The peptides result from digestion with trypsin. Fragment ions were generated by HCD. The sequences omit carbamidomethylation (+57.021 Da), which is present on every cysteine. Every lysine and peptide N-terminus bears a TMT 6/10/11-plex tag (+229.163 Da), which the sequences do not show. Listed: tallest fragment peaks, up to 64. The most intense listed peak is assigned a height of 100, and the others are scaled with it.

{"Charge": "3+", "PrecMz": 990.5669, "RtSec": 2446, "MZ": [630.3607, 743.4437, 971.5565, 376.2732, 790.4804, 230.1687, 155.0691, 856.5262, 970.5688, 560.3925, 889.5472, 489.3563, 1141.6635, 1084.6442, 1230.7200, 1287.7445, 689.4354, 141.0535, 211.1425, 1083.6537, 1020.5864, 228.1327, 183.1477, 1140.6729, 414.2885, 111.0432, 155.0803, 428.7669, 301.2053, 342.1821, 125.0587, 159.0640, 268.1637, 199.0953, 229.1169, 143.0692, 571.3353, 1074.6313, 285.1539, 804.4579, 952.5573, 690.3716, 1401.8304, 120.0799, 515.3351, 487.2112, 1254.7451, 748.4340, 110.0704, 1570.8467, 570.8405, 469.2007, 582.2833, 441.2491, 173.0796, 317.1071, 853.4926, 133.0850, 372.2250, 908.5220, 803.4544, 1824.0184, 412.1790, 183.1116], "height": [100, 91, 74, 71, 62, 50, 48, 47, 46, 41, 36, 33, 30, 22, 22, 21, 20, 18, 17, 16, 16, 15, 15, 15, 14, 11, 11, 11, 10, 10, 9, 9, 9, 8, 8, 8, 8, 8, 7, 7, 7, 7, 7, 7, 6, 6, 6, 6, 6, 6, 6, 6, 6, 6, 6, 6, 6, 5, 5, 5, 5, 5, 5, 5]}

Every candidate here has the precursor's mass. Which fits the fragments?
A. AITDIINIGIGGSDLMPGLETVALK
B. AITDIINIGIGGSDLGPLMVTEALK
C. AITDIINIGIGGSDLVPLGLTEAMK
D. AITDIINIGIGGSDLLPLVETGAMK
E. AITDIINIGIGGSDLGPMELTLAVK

Selected: B, AITDIINIGIGGSDLGPLMVTEALK.

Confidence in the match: secure
Matched peaks: {"630.36": "b(4)", "743.44": "b(5)", "376.27": "y(1)", "790.48": "y(5)", "230.17": "cleaved tag", "856.53": "b(6)", "970.57": "b(7)", "560.39": "y(3)", "889.55": "y(6)", "489.36": "y(2)", "1230.72": "y(9)", "1287.74": "y(10)", "689.44": "y(4)", "211.14": "int PL", "1083.65": "b(8)", "1020.59": "y(7)", "228.13": "int IN", "183.15": "int PL-CO", "1140.67": "b(9)", "414.29": "b(2)", "155.08": "int GP", "301.21": "b(1)", "342.18": "int PLM", "268.16": "int LGP", "229.12": "int DI", "285.15": "int NIG", "952.56": "b(7)-H2O", "515.34": "b(3)", "441.25": "int PLMV", "317.11": "int GGSD"}